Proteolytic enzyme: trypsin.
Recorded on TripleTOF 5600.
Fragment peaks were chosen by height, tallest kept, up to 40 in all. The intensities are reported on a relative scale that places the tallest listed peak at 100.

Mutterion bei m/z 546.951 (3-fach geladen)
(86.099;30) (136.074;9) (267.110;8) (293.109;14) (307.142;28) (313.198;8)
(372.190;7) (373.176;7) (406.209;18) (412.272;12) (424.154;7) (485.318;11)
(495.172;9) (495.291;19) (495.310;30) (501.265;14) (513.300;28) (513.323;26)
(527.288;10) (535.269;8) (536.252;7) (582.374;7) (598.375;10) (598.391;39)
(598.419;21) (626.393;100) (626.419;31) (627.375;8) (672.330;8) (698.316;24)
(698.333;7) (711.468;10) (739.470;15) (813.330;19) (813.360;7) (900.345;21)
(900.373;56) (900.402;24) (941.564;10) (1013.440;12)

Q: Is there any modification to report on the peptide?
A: Yes, carbamidomethylation on C13.

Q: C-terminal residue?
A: Lysine, K.

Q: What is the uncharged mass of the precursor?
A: 1637.831 Da [(m/z − 1.00728) × 3].

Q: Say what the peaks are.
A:
307.142 → y2
406.209 → y3
698.316 → y5
813.330 → y6
900.373 → y7
1013.440 → y8
313.198 → b3
412.272 → b4
513.323 → b5
626.393 → b6
739.470 → b7
495.310 → b5-H2O
485.318 → a5
293.109 → YE internal
495.172 → SDYE internal
86.099 → immonium L/I
136.074 → immonium Y

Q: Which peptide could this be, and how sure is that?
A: RGVVTLLSDYEVC[Carbamidomethyl]K
Match confidence: 99%

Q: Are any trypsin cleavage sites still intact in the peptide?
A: 1, namely after R1.

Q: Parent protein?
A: mRNA turnover protein 4 homolog (MRTO4, Q9UKD2), residues 164 to 177.

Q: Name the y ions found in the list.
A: y2, y3, y5, y6, y7 and y8.